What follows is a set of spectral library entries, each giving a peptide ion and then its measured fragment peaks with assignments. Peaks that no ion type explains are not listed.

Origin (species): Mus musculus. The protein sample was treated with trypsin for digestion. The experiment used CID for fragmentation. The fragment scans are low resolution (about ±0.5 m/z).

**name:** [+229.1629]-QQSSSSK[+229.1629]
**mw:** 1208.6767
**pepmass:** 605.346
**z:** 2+
picco 330.18: 6 (a1)
picco 358.19: 17 (b1)
picco 376.22: 10 (y1)
picco 458.10: 4 (a2)
picco 463.21: 7 (y2)
picco 486.18: 12 (b2)
picco 532.15: 4 (y3-H2O)
picco 545.16: 11 (a3)
picco 550.01: 9 (y3)
picco 551.16: 3 (y3 iso1)
picco 573.29: 41 (b3)
picco 574.26: 3 (b3 iso1)
picco 596.53: 100 (parent-H2O 2+)
picco 637.03: 9 (y4)
picco 660.30: 6 (b4)
picco 724.17: 17 (y5)
picco 725.18: 3 (y5 iso1)
picco 852.15: 26 (y6)
picco 853.01: 9 (y6 iso1)
Conf.: 0.99

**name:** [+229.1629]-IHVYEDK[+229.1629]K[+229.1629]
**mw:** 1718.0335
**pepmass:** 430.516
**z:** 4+
picco 240.70: 10 (b2 2+)
picco 290.22: 10 (b3 2+)
picco 343.18: 6 (b1)
picco 367.24: 13 (y2 2+)
picco 371.78: 10 (b4 2+)
picco 376.10: 7 (y1)
picco 380.83: 8 (y5 3+)
picco 413.90: 13 (y6 3+)
picco 424.70: 28 (y3 2+)
picco 480.20: 56 (b2)
picco 481.20: 8 (b2 iso1)
picco 489.24: 76 (y4 2+)
picco 570.82: 100 (y5 2+)
picco 579.22: 12 (b3)
picco 580.25: 2 (b3 iso1)
picco 620.34: 8 (y6 2+)
Conf.: 0.99